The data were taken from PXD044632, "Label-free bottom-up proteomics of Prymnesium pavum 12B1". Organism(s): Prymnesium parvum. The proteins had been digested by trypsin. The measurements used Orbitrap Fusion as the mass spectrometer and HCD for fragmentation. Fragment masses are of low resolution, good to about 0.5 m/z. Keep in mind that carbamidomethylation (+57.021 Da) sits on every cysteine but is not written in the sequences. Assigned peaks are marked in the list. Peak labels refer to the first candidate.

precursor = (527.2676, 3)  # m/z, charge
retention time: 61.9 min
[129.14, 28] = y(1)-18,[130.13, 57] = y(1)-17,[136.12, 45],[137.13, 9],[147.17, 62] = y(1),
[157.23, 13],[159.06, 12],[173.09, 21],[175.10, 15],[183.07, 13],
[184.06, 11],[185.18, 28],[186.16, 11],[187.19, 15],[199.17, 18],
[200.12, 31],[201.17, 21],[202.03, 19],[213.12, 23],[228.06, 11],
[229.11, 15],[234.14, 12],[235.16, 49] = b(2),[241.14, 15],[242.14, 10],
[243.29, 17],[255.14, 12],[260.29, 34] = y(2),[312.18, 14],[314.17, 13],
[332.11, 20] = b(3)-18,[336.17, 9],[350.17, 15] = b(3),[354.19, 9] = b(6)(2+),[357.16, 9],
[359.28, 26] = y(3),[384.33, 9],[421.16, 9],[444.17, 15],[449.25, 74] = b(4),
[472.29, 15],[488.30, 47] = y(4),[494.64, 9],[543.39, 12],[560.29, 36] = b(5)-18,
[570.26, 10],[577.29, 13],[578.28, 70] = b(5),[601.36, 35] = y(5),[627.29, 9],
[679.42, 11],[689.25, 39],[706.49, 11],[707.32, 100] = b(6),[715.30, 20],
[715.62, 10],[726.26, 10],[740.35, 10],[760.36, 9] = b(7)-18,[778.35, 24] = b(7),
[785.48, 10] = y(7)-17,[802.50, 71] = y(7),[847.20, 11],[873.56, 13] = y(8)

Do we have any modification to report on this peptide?
Nope.

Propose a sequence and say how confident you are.
HPDVEEASNLEVIK
Match confidence: 99%